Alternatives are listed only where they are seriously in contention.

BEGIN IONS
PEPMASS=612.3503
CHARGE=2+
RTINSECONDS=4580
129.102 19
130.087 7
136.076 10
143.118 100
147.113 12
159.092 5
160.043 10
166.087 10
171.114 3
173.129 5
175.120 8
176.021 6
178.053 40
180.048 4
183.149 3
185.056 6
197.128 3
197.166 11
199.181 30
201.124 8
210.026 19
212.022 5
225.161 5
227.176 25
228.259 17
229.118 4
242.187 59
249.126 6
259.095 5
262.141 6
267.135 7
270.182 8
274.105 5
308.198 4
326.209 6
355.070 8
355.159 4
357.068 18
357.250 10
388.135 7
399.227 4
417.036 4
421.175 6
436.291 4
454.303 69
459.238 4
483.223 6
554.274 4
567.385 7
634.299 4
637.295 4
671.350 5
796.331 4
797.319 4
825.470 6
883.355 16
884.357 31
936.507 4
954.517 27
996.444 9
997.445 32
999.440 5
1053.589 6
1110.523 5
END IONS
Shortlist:
  (+57.02)-LVEEELPPLK 90%
PTMs: carbamidomethylation on the N-terminus
Chemical formula: C56H94N12O18
Calculated monoisotopic mass: 1222.6809 Da
Matched intensity: 47%
Bonds covered: 7 of 9
Measured neutral mass: 1222.686 Da
Fragment ions:
129.102  y1-H2O
130.087  y1-NH3
143.118  a1
147.113  y1
171.114  b1
201.124  int VE-CO
229.118  int VE
242.187  a2
259.095  int EE
270.182  b2
308.198  int LPP
357.250  y3
388.135  int EEE
399.227  b3
436.291  y4-H2O
454.303  y4
567.385  y5
825.470  y7
936.507  y8-H2O
954.517  y8
1053.589  y9

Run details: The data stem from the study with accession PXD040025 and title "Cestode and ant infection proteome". Biological source: Temnothorax nylanderi. Digestion: trypsin. Measured on Q Exactive HF (HCD).